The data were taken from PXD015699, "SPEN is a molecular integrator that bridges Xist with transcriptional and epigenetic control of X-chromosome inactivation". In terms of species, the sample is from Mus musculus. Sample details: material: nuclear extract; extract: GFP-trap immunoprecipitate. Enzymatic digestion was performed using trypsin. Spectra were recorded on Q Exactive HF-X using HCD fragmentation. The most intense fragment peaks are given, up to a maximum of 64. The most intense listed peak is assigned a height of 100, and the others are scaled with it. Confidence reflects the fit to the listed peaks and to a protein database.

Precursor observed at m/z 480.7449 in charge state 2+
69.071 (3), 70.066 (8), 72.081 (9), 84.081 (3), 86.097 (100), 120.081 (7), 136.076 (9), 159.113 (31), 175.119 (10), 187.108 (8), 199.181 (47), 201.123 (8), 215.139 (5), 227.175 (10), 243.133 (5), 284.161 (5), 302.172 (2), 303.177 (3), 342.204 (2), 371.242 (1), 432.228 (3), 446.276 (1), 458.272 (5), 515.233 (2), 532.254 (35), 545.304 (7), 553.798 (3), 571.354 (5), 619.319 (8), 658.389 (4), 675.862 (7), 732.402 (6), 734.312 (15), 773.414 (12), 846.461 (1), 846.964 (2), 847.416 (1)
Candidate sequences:
* LISDPMER (moderate, 75%)
Fragment assignments: 70.066 imm. P, 86.097 imm. L/I, 175.119 y1, 199.181 a2, 201.123 int IS, 227.175 b2, 515.233 y4-17, 532.254 y4, 734.312 y6
Probable co-eluting peptide: SVSDLSVPR/2 at m/z 480.26, with 187.108 b2, 371.242 y3, 458.272 y4, 571.354 y5, 773.414 y7